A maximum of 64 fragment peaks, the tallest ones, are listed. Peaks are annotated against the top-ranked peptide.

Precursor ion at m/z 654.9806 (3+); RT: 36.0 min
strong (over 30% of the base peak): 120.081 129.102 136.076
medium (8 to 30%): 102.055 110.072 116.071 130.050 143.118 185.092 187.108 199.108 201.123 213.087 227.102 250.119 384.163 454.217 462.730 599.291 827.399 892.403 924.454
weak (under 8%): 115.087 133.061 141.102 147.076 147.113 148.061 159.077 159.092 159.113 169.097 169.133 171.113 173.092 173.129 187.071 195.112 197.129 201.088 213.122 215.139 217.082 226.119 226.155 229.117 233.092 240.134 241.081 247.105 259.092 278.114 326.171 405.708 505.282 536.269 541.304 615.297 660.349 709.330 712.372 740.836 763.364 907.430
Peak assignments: 133.061 -> y1, 247.105 -> y2, 384.163 -> y3, 599.291 -> y5, 712.372 -> y6, 827.399 -> y7, 924.454 -> y8, 462.730 -> y8 2+, 536.269 -> y9 2+, 278.114 -> b2, 505.282 -> b4, 763.364 -> b6, 892.403 -> b7, 907.430 -> y8-NH3, 454.217 -> y8-NH3 2+, 250.119 -> a2, 173.129 -> internal-LS-CO, 185.092 -> internal-PD-CO, 201.123 -> internal-LS, 213.087 -> internal-PD, 229.117 -> internal-VE, 241.081 -> internal-EE-H2O, 259.092 -> internal-EE, 326.171 -> internal-PDL, 102.055 -> Imm-E, 110.072 -> Imm-H, 120.081 -> Imm-F, 136.076 -> Imm-Y
Proposed sequence: NYKVEEEFPDLSKHNN (99%)
Mods: none
Molecular formula: C86H127N23O30
Error: +4.1 ppm
Backbone bonds with an ion: 11 of 15
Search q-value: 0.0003
From protein: creatine kinase (C7ASM1)
Residues: 13-28

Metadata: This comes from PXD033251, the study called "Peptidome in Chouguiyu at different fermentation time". The sample was obtained from Siniperca chuatsi. Recorded for this sample: material: fermented fish (Chouguiyu); treatment: spontaneous fermentation; time: 8 days fermentation; extract: peptide extract (0.01 M HCl, ethanol deproteinised). The analysis was done without digesting the sample with a protease. The instrument in this experiment was Q Exactive HF; ions were fragmented by HCD.